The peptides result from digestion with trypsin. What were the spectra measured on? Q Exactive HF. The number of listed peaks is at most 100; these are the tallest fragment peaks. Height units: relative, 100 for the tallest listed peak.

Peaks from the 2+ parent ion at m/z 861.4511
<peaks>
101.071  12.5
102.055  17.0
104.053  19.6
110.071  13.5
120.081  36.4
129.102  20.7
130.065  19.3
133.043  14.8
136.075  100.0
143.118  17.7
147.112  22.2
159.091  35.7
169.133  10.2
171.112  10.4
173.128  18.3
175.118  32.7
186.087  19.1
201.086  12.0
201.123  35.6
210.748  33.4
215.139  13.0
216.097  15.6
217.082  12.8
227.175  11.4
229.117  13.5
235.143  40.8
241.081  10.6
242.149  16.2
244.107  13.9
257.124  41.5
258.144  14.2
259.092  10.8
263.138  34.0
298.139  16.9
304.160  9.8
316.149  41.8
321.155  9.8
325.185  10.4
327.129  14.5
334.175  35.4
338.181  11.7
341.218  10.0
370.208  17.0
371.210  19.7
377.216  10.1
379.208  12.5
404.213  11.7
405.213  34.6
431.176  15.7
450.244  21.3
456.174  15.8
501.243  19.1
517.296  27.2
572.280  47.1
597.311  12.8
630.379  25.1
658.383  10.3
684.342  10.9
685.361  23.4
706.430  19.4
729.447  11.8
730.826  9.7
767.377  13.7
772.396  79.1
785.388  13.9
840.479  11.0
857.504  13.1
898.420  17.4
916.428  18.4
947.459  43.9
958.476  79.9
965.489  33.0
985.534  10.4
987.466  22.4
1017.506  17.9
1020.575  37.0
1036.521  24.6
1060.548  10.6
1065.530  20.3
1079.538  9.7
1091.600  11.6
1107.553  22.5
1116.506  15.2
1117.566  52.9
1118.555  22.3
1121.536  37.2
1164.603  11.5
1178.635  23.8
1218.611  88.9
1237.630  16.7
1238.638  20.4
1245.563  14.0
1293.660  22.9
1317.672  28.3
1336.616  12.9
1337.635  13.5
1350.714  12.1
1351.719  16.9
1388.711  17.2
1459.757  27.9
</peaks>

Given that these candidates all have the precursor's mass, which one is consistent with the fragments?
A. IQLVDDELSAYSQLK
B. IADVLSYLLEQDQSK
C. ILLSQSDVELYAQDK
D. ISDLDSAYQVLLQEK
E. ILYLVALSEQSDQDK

Result: D, ISDLDSAYQVLLQEK. The number of matched b and y ions is 3 for A, 1 for B, 4 for C, 12 for D and 2 for E.

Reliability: 0.90
Other possibilities: YVAAVTGIC[Carbamidomethyl]ELIQER, 0.10
Peaks accounted for, assuming the first: 101.071 -> imm Q, 102.055 -> imm E, 129.102 -> y1-H2O, 136.075 -> imm Y, 147.112 -> y1, 173.128 -> a2, 201.123 -> b2, 258.144 -> y2-H2O, 298.139 -> b3-H2O, 316.149 -> b3, 404.213 -> y3, 517.296 -> y4, 630.379 -> y5, 729.447 -> y6, 840.479 -> y7-NH3, 857.504 -> y7, 1020.575 -> y8, 1091.600 -> y9, 1178.635 -> y10, 1293.660 -> y11